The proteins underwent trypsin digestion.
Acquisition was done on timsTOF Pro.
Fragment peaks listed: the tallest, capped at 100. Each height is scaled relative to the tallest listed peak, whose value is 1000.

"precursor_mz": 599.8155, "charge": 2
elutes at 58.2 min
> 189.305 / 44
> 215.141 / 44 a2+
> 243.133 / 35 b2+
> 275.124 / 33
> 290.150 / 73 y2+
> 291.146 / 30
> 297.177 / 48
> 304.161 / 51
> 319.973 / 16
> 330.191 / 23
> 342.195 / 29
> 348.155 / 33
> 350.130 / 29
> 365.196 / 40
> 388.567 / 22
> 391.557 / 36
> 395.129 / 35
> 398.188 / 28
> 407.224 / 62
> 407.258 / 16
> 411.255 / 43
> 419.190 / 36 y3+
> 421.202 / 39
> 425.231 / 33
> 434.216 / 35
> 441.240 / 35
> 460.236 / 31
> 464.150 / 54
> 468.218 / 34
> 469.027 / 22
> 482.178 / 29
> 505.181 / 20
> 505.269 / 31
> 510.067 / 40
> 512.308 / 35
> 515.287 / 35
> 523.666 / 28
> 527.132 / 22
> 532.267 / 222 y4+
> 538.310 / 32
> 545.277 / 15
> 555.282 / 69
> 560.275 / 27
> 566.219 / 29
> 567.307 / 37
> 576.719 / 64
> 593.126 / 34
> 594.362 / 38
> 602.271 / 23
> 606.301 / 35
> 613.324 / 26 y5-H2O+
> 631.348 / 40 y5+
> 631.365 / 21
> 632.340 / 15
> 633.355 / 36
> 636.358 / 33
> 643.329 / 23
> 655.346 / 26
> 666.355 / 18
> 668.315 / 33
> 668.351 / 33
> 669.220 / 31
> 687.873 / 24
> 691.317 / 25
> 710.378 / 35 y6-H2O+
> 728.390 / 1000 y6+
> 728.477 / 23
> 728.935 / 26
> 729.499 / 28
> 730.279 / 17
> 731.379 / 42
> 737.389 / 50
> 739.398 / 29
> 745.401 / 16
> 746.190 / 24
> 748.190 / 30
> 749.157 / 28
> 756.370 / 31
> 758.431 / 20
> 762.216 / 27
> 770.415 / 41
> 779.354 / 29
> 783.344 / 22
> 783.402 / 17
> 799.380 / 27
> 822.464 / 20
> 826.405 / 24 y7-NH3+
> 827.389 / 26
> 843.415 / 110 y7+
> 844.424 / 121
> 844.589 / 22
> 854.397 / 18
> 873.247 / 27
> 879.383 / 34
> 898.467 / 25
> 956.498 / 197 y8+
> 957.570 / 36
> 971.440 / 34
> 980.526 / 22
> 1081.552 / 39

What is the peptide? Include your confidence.
* ELLDPVIEDR | 99%

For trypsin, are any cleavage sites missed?
The peptide contains none.

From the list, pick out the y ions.
y2, y3, y4, y5, y6, y7 and y8.

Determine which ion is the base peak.
The m/z 728.390 peak is y6+, meaning the last 6 residues (PVIEDR), charge 1+.